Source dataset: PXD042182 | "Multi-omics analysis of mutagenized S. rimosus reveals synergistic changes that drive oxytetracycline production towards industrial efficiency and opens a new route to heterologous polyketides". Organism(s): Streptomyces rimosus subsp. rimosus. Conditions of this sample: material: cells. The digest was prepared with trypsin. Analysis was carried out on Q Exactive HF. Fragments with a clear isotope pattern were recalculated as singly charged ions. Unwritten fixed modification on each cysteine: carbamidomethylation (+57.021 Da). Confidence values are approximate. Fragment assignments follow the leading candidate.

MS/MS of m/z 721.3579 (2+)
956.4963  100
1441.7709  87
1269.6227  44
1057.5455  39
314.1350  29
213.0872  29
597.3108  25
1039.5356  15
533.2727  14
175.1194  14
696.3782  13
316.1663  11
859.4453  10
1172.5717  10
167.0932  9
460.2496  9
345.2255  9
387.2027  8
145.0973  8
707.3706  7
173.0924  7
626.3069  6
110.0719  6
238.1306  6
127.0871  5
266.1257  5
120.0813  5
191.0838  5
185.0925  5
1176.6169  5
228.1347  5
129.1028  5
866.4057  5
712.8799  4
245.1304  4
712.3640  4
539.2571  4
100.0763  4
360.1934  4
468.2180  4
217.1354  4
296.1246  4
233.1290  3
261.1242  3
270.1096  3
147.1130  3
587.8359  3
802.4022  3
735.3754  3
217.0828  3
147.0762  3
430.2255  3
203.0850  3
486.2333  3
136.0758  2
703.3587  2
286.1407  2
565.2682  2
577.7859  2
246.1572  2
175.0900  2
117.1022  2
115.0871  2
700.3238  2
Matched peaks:
- y1, 175.1194
- y2, 246.1572
- y3, 345.2255
- y4, 460.2496
- y5, 597.3108
- y6, 696.3782
- y7, 859.4453
- y7 2+, 430.2255
- y8, 956.4963
- y9, 1057.5455
- y10, 1172.5717
- y11, 1269.6227
- b2, 173.0924
- y9-H2O, 1039.5356
- y10-H2O 2+, 577.7859
- y11-H2O 2+, 626.3069
- b6-H2O, 565.2682
- a2, 145.0973
- int PD-CO, 185.0925
- int PD, 213.0872
- int DT, 217.0828
- int PY-CO, 233.1290
- int PY, 261.1242
- int DVA, 286.1407
- int TPD-H2O, 296.1246
- int TPD, 314.1350
- int PYV, 360.1934
- imm. H, 110.0719
- imm. Y, 136.0758
Ranked matches:
#1 ATPDTPYVHDVAR, 99%
Modifications: none; Molecular formula: C63H96N18O21; Monoisotopic mass: 1440.6997 Da; Cleavages seen: 11 of 12; Protein: asparagine synthase (glutamine-hydrolyzing) (asnO5, A0ABY3ZD70); Protein positions: 308-320; Organism: Streptomyces rimosus; Neutral mass: 1440.701 Da; Order not fixed by the main ion series: A1-T2